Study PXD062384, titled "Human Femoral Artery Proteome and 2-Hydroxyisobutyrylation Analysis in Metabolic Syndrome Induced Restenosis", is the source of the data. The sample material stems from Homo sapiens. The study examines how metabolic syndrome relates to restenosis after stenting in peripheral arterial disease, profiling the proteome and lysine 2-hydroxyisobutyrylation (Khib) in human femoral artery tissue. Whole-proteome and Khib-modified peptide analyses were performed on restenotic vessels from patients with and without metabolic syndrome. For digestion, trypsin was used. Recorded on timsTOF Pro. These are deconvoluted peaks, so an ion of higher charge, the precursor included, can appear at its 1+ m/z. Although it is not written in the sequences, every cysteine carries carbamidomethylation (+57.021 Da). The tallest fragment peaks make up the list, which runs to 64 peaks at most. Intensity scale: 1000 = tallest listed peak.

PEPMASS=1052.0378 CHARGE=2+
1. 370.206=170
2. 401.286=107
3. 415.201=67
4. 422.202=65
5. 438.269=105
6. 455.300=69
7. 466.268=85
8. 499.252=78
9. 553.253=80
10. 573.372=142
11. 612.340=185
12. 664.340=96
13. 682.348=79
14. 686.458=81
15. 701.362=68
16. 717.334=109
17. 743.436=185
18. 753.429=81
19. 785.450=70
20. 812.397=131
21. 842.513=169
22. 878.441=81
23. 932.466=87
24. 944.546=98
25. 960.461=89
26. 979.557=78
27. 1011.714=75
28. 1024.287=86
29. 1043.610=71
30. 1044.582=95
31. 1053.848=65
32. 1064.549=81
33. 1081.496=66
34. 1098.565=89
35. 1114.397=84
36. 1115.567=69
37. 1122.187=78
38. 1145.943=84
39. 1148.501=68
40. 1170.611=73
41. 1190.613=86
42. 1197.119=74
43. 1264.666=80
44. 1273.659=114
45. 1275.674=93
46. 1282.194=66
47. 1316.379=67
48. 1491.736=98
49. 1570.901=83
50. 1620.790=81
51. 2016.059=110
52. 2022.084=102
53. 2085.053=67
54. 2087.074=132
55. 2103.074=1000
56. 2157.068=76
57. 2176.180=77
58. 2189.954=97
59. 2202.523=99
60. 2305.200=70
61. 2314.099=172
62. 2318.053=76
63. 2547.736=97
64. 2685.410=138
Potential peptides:
#1 LAGQLESMN(deam)DVEELTALLR: 0.95
Modifications: deamidation on N9 | Elemental formula: C89H151N23O33S | Mass error: +2.1 ppm | Share of listed intensity explained: 36% | Bonds covered: 9 of 18 | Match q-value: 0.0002 | Stretches of unproven order: L1-Q4, S7-M8, N9-D10, T15-A16, L17-R19
Peaks accounted for:
401.286,y3
573.372,y5
686.458,y6
944.546,y8
1043.610,y9
1273.659,y11
1491.736,y13
1620.790,y14
370.206,b4
612.340,b6
455.300,y4-NH3
466.268,b5-NH3
682.348,b7-NH3
812.397,b8-H2O
2103.074,parent